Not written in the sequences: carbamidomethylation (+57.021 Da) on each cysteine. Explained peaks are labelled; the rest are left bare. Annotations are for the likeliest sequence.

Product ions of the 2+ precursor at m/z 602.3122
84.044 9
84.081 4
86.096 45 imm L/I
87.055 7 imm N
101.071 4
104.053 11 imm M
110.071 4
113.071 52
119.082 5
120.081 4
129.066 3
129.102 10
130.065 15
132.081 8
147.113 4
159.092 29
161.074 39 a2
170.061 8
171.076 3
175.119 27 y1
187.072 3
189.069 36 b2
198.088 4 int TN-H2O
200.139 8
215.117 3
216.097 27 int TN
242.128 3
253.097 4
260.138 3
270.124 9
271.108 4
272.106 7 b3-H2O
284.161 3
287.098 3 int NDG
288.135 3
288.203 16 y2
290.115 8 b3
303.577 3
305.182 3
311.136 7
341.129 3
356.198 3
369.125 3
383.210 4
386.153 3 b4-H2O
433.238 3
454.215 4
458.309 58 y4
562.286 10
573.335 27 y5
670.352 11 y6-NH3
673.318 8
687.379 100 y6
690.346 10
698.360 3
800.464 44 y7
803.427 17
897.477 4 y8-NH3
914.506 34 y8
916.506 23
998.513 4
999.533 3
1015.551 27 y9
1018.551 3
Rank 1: GMTNINDGLLR (almost certain)
Mods: none; Mass error: +1.7 ppm; Matched intensity: 63%; Bonds covered: 8 of 10; Protein: Inter-alpha-trypsin inhibitor heavy chain H3 (ITIH3, Q06033); Position in protein: 358-368; Organism: Homo sapiens; Observed mass: 1202.610 Da

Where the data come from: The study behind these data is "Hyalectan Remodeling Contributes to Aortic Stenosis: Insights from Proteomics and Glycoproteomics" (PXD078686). Species of origin: Homo sapiens. Sample details: material: aortic valve leaflet; extract: 4 M guanidine hydrochloride extract (core matrisome), deglycosylated. Protein digestion was performed with trypsin. Instrument = Q Exactive HF; fragmentation = HCD.